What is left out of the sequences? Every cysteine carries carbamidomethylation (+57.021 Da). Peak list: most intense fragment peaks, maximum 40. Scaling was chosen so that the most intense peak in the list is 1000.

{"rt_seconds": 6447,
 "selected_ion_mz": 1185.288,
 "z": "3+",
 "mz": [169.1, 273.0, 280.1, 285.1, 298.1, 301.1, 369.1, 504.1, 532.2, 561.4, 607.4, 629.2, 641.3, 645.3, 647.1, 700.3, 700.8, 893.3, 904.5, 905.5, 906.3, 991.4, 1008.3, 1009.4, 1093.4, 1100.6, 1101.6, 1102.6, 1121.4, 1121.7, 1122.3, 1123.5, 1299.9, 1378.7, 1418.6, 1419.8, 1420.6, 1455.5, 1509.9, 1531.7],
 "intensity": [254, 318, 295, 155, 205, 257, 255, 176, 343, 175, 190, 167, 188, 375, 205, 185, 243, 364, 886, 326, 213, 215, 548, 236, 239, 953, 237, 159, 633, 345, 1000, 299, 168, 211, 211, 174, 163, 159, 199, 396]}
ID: HYVSCFVDLPSIIFTINGINYPVPAEAYILK
Confidence: probable
Calculated monoisotopic mass: 3552.8367 Da; Intensity explained: 59%; Bonds covered: 12 of 30; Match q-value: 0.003
Labelled peaks: 1100.6 -> y10, 904.5 -> y8, 1121.4 -> b9, 1008.3 -> b8, 1531.7 -> b13, 893.3 -> b7, 905.5 -> y8 M+1, 273.0 -> a2, 301.1 -> b2, 369.1 -> y6++, 700.8 -> b12-H2O++, 1093.4 -> a9, 1101.6 -> y10 M+1, 1009.4 -> b8 M+1, 1418.6 -> b12, 647.1 -> b5, 1509.9 -> b27++, 607.4 -> y5, 561.4 -> b9++, 1419.8 -> b12 M+1, 629.2 -> b5-H2O

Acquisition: The digest was prepared with trypsin. The spectra were recorded with HCD fragmentation. Low-resolution MS/MS; allow 0.5 m/z on fragment masses.